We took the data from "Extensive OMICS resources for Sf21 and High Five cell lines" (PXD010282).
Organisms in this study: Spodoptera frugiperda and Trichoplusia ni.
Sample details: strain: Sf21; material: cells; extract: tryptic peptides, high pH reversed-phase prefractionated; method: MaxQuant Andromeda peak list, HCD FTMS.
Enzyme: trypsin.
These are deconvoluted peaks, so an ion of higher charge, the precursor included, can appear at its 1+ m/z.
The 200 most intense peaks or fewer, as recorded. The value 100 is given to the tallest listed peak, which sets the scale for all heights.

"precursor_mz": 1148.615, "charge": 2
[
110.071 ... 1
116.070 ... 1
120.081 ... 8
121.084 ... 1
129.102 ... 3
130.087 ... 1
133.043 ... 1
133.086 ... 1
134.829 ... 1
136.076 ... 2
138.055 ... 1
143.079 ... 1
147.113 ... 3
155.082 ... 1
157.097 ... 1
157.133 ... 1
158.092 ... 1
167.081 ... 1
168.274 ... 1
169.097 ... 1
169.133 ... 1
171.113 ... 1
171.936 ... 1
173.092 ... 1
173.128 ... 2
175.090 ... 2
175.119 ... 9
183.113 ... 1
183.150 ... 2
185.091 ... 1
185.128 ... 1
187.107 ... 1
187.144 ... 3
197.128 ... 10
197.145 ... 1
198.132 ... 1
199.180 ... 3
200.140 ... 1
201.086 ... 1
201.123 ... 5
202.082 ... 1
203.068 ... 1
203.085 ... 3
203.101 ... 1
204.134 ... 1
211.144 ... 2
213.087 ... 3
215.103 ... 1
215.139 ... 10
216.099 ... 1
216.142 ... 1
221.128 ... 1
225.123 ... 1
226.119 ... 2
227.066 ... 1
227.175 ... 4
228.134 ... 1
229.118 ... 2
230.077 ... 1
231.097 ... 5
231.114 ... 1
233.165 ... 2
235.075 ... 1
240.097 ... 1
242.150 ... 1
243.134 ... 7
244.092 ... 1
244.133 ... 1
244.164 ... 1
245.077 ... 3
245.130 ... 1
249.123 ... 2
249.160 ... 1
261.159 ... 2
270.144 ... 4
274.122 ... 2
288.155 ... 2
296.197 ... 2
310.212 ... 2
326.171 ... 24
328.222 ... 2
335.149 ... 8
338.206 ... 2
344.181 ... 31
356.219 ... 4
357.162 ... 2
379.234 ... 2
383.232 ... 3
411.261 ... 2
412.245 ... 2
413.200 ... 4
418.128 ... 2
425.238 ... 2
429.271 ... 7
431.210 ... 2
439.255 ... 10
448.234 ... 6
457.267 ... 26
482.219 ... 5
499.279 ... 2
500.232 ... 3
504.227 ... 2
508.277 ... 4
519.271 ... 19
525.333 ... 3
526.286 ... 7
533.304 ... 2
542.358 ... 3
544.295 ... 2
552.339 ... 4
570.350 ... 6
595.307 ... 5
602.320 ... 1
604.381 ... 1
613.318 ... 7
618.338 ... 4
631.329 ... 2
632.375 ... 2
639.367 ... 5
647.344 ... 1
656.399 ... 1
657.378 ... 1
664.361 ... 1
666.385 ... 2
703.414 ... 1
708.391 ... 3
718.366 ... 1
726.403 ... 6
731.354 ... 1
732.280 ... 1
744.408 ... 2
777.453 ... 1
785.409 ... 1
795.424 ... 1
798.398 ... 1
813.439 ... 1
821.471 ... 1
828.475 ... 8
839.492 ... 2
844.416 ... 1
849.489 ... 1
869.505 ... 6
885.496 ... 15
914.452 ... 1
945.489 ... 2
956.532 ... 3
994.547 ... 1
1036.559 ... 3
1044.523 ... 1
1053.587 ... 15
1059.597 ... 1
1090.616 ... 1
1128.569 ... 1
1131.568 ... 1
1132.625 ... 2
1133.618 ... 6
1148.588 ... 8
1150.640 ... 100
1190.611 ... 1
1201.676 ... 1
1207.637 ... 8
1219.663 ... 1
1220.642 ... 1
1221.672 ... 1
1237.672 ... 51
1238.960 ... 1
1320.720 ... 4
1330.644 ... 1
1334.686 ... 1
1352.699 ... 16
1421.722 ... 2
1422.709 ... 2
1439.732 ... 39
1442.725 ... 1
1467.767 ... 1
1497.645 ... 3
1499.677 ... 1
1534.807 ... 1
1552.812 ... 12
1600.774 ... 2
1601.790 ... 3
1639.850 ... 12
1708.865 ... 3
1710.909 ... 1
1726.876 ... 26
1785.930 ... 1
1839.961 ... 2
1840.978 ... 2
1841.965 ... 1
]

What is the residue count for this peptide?
Number of residues: 22.

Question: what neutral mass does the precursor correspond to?
Using (m/z − 1.00728) × 2, the mass is 2295.215 Da.

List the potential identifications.
1. LTELISSLSDSPPAGPLVALC[Carbamidomethyl]R 99%

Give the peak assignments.
1150.64 (y11), 1237.67 (y12), 1439.73 (y14), 344.18 (b3), 1726.88 (y17), 457.27 (b4), 326.17 (b3-H2O), 519.27 (y4), 1352.70 (y13), 1053.59 (y10), 885.50 (y8), 1552.81 (y15), 1639.85 (y16), 439.26 (b4-H2O), 215.14 (b2), 197.13 (b2-H2O), 175.12 (y1), 828.48 (y7), 335.15 (y2), 429.27 (a4), 243.13 (int(EL)), 448.23 (y3), 726.40 (b7-H2O), 1133.62 (y11-NH3), 570.35 (b5), 639.37 (b6-H2O), 201.12 (int(IS)), 231.10 (int(TE)), 618.34 (y5), 227.18 (int(LI)), 552.34 (b5-H2O), 270.14 (int(ISS-H2O)), 356.22 (int(ELI)), 542.36 (a5), 199.18 (int(LI-CO)), 213.09 (int(TE-H2O)), 956.53 (y9), 187.14 (a2), 1708.87 (y17-H2O), 1036.56 (y10-NH3), 274.12 (int(LC[Carbamidomethyl])), 226.12 (int(PAG)), 1422.71 (y14-NH3), 1839.96 (y18), 839.49 (b8-H2O), 533.30 (int(PPAGPL)), 338.21 (int(ELI-H2O)), 1840.98 (y18 iso1), 431.21 (y3-NH3), 310.21 (int(PLV)), 211.14 (int(PL)), 288.16 (int(ISS)), 183.15 (int(PL-CO)), 744.41 (b7), 1421.72 (y14-H2O), 173.13 (int(IS-CO)), 185.09 (int(SP)), 216.14 (b2 iso1), 183.11 (int(IS-H2O)), 225.12 (int(EL-H2O)), 657.38 (b6), 203.07 (int(SD)), 157.13 (int(AL-CO)), 1219.66 (y12-H2O), 167.08 (int(SP-H2O)), 1334.69 (y13-H2O), 1220.64 (y12-NH3), 158.09 (y1-NH3), 203.10 (int(TE-CO)), 171.11 (int(VA)), 198.13 (b2-H2O iso1), 1128.57 (b11-H2O), 185.13 (int(AL)), 169.10 (int(PA)), 1534.81 (y15-H2O), 133.04 (Imm-C(cam)), 155.08 (int(GP)), 157.10 (int(SP-CO))

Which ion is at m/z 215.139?
m/z 215.139, ion b2, the first 2 residues (LT), charge 1+.

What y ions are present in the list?
y1, y2, y3, y4, y5, y7, y8, y9, y10, y11, y12, y13, y14, y15, y16, y17 and y18.